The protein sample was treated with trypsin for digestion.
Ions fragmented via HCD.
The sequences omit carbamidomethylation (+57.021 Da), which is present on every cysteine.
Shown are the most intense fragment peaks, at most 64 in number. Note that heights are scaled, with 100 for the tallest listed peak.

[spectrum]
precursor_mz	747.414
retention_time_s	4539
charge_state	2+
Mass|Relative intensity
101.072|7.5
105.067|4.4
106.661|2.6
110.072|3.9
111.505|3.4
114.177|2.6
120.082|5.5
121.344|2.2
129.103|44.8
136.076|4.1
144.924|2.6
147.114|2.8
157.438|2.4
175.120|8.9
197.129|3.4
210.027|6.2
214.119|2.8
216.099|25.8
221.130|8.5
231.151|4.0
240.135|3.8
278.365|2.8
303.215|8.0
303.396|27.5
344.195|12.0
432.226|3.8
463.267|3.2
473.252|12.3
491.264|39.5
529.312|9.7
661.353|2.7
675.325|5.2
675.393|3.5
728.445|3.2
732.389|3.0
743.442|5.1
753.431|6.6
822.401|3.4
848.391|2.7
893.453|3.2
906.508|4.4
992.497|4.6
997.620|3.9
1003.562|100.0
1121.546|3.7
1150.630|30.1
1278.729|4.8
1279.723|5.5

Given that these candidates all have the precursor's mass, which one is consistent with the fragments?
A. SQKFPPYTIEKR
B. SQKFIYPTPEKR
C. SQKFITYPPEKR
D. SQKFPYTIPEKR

Chosen: D (SQKFPYTIPEKR). Count the b and y ions that match: 9 for A, 9 for B, 9 for C and 11 for D.

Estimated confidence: secure
Matched peaks: Q immonium at 101.07, F immonium at 120.08, Y immonium at 136.08, y1 at 175.12, b2 at 216.10, y2 at 303.22, b3 at 344.20, a4 at 463.27, b4-H2O at 473.25, b4 at 491.26, y4 at 529.31, y6 at 743.44, y7 at 906.51, y8 at 1003.56, y9 at 1150.63, y10 at 1278.73, y10 isotope at 1279.72